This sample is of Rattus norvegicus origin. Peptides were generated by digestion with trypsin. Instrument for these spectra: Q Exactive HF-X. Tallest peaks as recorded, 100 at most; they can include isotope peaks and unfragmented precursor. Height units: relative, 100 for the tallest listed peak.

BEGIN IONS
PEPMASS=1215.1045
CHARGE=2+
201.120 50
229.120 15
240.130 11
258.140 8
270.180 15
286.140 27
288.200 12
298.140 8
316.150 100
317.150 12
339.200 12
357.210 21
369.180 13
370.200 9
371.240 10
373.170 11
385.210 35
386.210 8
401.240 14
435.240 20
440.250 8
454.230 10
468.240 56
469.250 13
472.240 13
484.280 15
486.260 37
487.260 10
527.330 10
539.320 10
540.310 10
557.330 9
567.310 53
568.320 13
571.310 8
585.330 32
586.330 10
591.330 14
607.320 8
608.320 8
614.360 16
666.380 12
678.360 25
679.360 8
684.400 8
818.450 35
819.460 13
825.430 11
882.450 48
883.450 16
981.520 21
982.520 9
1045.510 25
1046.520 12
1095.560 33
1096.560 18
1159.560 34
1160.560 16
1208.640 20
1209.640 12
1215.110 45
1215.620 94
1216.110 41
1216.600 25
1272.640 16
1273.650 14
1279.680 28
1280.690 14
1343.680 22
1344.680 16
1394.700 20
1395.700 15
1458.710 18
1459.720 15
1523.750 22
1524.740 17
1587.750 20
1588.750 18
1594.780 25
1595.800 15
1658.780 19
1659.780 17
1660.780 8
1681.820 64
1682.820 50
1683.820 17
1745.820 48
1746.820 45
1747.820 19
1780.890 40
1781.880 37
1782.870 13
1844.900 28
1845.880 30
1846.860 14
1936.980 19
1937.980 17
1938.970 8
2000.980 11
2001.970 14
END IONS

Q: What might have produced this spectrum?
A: TVDIGVVSAEDALNYGFSGVM[Oxidation]LR - 99%

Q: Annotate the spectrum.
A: 201.120 is b2+, 229.120 is internal DI, 270.180 is internal IGV, 286.140 is internal DIG, 288.200 is y2+, 298.140 is b3-H2O+, 316.150 is b3+, 317.150 is b3+ isotope, 371.240 is y3-CH4SO+, 385.210 is internal VDIG, 386.210 is internal VDIG isotope, 435.240 is y3+, 468.240 is b5-H2O+, 486.260 is b5+, 487.260 is b5+ isotope, 527.330 is y5-CH4SO+, 557.330 is a6+, 567.310 is b6-H2O+, 585.330 is b6+, 586.330 is b6+ isotope, 591.330 is y5+, 614.360 is y6-CH4SO+, 666.380 is b7-H2O+, 678.360 is y6+, 679.360 is y6+ isotope, 684.400 is b7+, 818.450 is y8-CH4SO+, 819.460 is y8-CH4SO+ isotope, 825.430 is y7+, 882.450 is y8+, 883.450 is y8+ isotope, 981.520 is y9-CH4SO+, 982.520 is y9-CH4SO+ isotope, 1045.510 is y9+, 1046.520 is y9+ isotope, 1095.560 is y10-CH4SO+, 1096.560 is y10-CH4SO+ isotope, 1159.560 is y10+, 1160.560 is y10+ isotope, 1208.640 is y11-CH4SO+, 1209.640 is y11-CH4SO+ isotope, 1215.110 is p++, 1215.620 is p++ isotope, 1272.640 is y11+, 1273.650 is y11+ isotope, 1279.680 is y12-CH4SO+, 1280.690 is y12-CH4SO+ isotope, 1343.680 is y12+, 1344.680 is y12+ isotope, 1394.700 is y13-CH4SO+, 1395.700 is y13-CH4SO+ isotope, 1458.710 is y13+, 1459.720 is y13+ isotope, 1523.750 is y14-CH4SO+, 1587.750 is y14+, 1588.750 is y14+ isotope, 1594.780 is y15-CH4SO+, 1658.780 is y15+, 1659.780 is y15+ isotope, 1660.780 is y15+ 2nd isotope, 1681.820 is y16-CH4SO+, 1682.820 is y16-CH4SO+ isotope, 1683.820 is y16-CH4SO+ 2nd isotope, 1745.820 is y16+, 1746.820 is y16+ isotope, 1747.820 is y16+ 2nd isotope, 1780.890 is y17-CH4SO+, 1781.880 is y17-CH4SO+ isotope, 1782.870 is y17-CH4SO+ 2nd isotope, 1844.900 is y17+, 1936.980 is y19-CH4SO+, 1937.980 is y19-CH4SO+ isotope, 1938.970 is y19-CH4SO+ 2nd isotope, 2000.980 is y19+, 2001.970 is y19+ isotope

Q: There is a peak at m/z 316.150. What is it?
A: Peak m/z 316.150 -> b3+: the first 3 residues (TVD), charge 1+.

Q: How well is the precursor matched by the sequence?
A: With a calculated m/z of 1215.1045, the error comes to 0.0 ppm.

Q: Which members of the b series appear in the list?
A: b2, b3, b5, b6 and b7.